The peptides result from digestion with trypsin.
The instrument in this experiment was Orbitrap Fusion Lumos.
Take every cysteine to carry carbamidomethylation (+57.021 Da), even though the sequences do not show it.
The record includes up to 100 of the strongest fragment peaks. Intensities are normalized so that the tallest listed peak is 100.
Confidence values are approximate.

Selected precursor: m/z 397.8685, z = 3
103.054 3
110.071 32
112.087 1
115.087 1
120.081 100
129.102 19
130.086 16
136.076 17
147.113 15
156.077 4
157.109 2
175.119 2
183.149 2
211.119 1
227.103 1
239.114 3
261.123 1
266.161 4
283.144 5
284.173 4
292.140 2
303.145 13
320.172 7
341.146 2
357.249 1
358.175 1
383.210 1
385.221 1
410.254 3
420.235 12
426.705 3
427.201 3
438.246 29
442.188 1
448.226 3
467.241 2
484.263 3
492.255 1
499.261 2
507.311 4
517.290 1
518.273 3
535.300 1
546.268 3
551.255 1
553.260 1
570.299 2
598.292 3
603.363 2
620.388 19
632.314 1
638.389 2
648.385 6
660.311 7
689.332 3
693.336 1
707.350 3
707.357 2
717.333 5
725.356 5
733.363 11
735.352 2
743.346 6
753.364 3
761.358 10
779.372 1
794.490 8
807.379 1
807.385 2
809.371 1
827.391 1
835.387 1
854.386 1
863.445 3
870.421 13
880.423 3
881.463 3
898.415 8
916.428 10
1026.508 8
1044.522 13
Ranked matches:
1. FYRPENTHK | confident
Molecular formula: C54H78N16O15 | Monoisotopic mass: 1190.5833 Da | Precursor error: +0.3 ppm | Explained intensity: 54% | Residues whose order the peaks leave open: P4-E5
Peak identities:
m/z 147.113: y1
m/z 284.173: y2
m/z 385.221: y3
m/z 499.261: y4
m/z 725.356: y6
m/z 881.463: y7
m/z 1044.522: y8
m/z 467.241: b3
m/z 693.336: b5
m/z 807.379: b6
m/z 129.102: y1-H2O
m/z 130.086: y1-NH3
m/z 266.161: y2-H2O
m/z 707.350: y6-H2O
m/z 863.445: y7-H2O
m/z 1026.508: y8-H2O
m/z 283.144: a2
m/z 211.119: TH-CO internal
m/z 227.103: PE internal
m/z 239.114: TH internal
m/z 320.172: YR internal
m/z 341.146: PEN internal
m/z 546.268: YRPE internal
m/z 110.071: imm H
m/z 112.087: imm R-NH3
m/z 120.081: imm F
m/z 136.076: imm Y